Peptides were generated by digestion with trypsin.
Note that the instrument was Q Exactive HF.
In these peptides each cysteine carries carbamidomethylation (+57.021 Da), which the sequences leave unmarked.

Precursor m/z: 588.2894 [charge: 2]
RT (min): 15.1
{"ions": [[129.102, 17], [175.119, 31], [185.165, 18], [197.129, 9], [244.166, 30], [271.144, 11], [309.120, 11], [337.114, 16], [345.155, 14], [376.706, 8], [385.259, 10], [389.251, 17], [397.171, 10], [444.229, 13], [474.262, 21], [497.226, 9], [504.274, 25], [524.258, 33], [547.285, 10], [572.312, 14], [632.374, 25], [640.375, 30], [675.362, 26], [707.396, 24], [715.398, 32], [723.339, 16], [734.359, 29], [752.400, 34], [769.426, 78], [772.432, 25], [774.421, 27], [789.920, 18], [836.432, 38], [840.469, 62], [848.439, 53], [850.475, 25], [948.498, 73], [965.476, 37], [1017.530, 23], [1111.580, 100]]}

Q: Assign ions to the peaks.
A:
175.119,y1+
389.251,y3+
504.274,y4+
632.374,y5+
836.432,y7+
397.171,b4+
772.432,y7-CH4SO+
524.258,y9-NH3++
197.129,a2+

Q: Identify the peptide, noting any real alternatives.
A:
* (pyro)-QLDGM(ox)KDTLR, probability 99%

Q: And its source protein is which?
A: Syntaxin 6 (CHLRE_06g290100v5, Q8S4W5), residues 93 to 102.

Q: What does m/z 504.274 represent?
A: The peak at m/z 504.274 is the ion y4+, which here means the last 4 residues (DTLR), charge 1+.

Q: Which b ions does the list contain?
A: b4.

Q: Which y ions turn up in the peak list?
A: y1, y3, y4, y5 and y7.